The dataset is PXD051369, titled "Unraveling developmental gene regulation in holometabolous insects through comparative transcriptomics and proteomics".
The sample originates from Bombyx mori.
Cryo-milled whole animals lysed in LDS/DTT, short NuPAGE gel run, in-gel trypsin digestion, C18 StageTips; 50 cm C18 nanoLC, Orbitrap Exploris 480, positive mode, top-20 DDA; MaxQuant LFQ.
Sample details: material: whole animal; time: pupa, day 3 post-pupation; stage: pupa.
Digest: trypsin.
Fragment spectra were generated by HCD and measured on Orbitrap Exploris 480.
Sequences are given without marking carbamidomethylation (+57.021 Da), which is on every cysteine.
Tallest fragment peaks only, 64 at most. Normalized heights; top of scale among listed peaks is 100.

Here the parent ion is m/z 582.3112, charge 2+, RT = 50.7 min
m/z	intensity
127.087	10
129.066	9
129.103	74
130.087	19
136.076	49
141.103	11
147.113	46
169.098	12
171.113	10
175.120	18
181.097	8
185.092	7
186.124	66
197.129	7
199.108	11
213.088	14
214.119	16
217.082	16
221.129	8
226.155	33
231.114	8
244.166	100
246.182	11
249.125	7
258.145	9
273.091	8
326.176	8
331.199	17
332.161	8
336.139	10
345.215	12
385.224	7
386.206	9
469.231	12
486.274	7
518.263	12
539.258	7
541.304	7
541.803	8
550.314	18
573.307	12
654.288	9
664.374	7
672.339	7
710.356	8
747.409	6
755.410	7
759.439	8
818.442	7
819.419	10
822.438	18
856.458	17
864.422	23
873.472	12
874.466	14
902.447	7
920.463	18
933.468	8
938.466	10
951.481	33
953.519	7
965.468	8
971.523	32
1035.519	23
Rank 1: KPDIM(+15.99)AFTPK - confident, 99%
Formula: C53H86N12O15S
Error: +1.9 ppm
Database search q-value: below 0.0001
From protein: Flavin-containing monooxygenase (FMO1, D7PGZ3)
Residues: 262-271
Observed mass: 1162.608 Da
Peak identities:
| m/z | ion |
|---|---|
| 129.10 | y1-H2O |
| 130.09 | y1-NH3 |
| 147.11 | y1 |
| 226.16 | b2 |
| 244.17 | y2 |
| 345.22 | y3 |
| 518.26 | y9^2 |
| 550.31 | precursor-CH4SO^2 |
| 573.31 | precursor-H2O^2 |
| 672.34 | b6 |
| 710.36 | y6 |
| 755.41 | b7-CH4SO |
| 759.44 | y7-CH4SO |
| 856.46 | b8-CH4SO |
| 874.47 | y8-CH4SO |
| 902.45 | b8-H2O |
| 920.46 | b8 |
| 938.47 | y8 |
| 971.52 | y9-CH4SO |
| 1035.52 | y9 |